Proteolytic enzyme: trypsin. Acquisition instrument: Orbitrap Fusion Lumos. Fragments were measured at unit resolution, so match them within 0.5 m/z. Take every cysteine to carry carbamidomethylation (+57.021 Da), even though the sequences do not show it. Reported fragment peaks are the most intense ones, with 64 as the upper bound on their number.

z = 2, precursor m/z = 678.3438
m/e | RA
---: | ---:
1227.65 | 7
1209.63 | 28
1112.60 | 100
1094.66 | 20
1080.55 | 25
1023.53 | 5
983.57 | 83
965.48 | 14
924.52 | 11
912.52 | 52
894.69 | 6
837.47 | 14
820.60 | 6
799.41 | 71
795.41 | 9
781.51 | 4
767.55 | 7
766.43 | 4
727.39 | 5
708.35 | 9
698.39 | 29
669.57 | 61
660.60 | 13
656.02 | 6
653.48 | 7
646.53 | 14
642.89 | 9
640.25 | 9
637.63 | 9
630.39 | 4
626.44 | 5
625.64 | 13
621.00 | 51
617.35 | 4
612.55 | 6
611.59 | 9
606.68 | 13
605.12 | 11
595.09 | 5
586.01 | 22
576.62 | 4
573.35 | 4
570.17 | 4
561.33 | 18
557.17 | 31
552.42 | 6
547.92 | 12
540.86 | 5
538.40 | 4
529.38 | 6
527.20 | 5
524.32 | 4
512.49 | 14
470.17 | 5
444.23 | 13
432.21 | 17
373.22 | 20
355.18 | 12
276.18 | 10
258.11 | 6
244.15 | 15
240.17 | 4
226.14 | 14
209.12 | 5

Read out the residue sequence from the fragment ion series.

The neutral mass calculated from the precursor m/z 678.3438 and charge 2+ is 1354.673 Da.

Reading the y ions from the C-terminus, with water plus a proton (19.018) as the start:
y2 276.18: +257.16 = a gap consistent with A + W, or C(+57.02) + P, or E + K/Q, or R + T
y(n) 432.21: +156.03 = a gap consistent with R, or G + V
y(n) 561.33: +129.12 = E
y(n) 698.39: +137.06 = H
y(n) 799.41: +101.02 = T
y(n) 912.52: +113.11 = L/I
y(n) 983.57: +71.05 = A
y(n) 1112.60: +129.03 = E
Delta (MH+ - last y): 243.08 = a gap consistent with D + K/Q, or E + N, or G + W, or R + S

With a proton (1.007) as the starting point, the b ladder from the N-terminus reads:
b2 244.15: +243.14 = a gap consistent with D + K/Q, or E + N, or G + W, or R + S
b3 373.22: +129.07 = E
b4 444.23: +71.01 = A
b(n) 795.41: +351.18 = an unresolved gap
b(n) 924.52: +129.11 = E
b(n) 1080.55: +156.03 = a gap consistent with R, or G + V
b(n) 1209.63: +129.08 = E
From the last b ion up to MH+ less water: 128.04 = K/Q

From these steps alone: (243.14 Da)EALTHE(156.03 Da)E(K/Q). Any L could be I.

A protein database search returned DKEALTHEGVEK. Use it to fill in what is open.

- DK: calculated 243.122, observed 243.14
- GV: calculated 156.090, observed 156.03
Whole peptide: calculated 1354.673 Da, measured 1354.673.

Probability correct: 0.99
Interpreted peaks: 226.14 b2-H2O, 244.15 b2, 258.11 y2-H2O, 276.18 y2, 355.18 b3-H2O, 373.22 b3, 432.21 y4, 444.23 b4, 529.38 a5, 547.92 y10-H2O^2, 557.17 y10^2 or b5, 561.33 y5, 621.00 y11^2, 630.39 a6, 669.57 precursor-H2O^2, 698.39 y6, 781.51 y7-H2O, 795.41 b7, 799.41 y7, 912.52 y8, 924.52 b8, 965.48 y9-H2O, 983.57 y9, 1080.55 b10, 1094.66 y10-H2O, 1112.60 y10, 1209.63 b11